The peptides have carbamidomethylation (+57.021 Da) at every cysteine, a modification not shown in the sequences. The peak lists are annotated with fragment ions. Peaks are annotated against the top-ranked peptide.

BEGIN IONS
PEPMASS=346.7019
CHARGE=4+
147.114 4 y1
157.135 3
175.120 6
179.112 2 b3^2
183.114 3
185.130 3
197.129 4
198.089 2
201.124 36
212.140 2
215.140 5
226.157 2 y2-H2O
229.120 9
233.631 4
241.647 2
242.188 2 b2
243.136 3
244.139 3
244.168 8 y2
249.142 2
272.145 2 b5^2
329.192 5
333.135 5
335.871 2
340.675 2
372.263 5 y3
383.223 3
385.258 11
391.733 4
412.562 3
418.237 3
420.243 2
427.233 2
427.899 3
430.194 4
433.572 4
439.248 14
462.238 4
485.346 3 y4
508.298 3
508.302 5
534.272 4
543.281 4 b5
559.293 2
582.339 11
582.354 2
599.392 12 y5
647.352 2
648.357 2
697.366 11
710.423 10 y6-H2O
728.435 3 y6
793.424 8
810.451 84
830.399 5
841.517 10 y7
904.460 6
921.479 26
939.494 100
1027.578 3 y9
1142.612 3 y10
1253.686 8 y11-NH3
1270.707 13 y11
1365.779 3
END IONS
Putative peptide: LKN[+0.9840]GELENIKPK - 0.98
Modified residues: deamidation on N3; Molecular formula: C61H106N16O20; Precursor mass error: +1.1 ppm; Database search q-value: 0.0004; Protein match: Platelet-activating factor acetylhydrolase IB subunit alpha2 (PAFAH1B2, P68402); Location: 85-96; Residues the ladder does not order: G4-E5

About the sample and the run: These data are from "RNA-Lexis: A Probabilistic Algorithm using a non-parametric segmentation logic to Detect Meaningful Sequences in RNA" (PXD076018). The sample under study is from Homo sapiens. RNA pull-down; on-bead reduction (DTT), alkylation (iodoacetamide) in urea, trypsin digestion overnight; Evosep One 30 samples/day (44 min) on 15 cm C18 column; Orbitrap Exploris 480, positive mode, top-20 HCD data-dependent acquisition. Peptides were produced with trypsin as the protease. The measurements were made on Orbitrap Exploris 480. Charge deconvolution was applied to those fragments whose charge was readable.